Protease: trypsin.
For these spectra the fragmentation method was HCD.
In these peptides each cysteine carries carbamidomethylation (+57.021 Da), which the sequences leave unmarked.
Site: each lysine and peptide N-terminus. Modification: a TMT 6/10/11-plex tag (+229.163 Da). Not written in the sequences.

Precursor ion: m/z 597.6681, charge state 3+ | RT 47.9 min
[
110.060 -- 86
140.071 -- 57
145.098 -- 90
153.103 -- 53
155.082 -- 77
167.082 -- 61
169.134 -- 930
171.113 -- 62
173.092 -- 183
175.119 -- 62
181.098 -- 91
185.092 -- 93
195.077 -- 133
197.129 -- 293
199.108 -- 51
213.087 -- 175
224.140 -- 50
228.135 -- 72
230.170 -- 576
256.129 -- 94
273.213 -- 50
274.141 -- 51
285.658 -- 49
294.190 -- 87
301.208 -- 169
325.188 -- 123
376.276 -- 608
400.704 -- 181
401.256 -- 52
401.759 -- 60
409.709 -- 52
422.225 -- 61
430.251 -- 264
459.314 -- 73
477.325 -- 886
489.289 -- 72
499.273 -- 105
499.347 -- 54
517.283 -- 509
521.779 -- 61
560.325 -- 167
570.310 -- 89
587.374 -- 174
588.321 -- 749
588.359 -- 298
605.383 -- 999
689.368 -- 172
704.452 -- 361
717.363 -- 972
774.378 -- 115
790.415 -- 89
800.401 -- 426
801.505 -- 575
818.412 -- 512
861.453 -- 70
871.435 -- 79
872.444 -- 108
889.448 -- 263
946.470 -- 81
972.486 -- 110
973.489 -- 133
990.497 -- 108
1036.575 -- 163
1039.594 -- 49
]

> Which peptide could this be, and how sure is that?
{"AESAETATPVQTK": 0.99}

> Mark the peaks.
605.383: y(3), 717.363: b(5), 169.134: internal PV-CO, 477.325: y(2), 588.321: b(4), 376.276: y(1), 230.170: whole tag, 801.505: y(5), 818.412: b(6), 517.283: b(3), 800.401: b(6)-H2O, 704.452: y(4), 588.359: y(3)-NH3, 197.129: internal PV, 430.251: b(2), 889.448: b(7), 173.092: internal TA, 587.374: y(3)-H2O, 689.368: a(5), 301.208: b(1), 560.325: a(4), 973.489: b(8)-H2O isotope, 325.188: internal PVQ, 972.486: b(8)-H2O, 990.497: b(8), 499.273: b(3)-H2O, 256.129: internal TAT-H2O, 181.098: internal TP-H2O, 145.098: internal TA-CO, 790.415: a(6), 570.310: b(4)-H2O, 294.190: y(3)-H2O++, 871.435: b(7)-H2O, 155.082: internal TA-H2O, 459.314: y(2)-H2O, 489.289: a(3), 228.135: internal VQ, 861.453: a(7), 171.113: internal TP-CO, 401.256: y(5)++, 274.141: internal TAT, 199.108: internal TP, 273.213: a(1)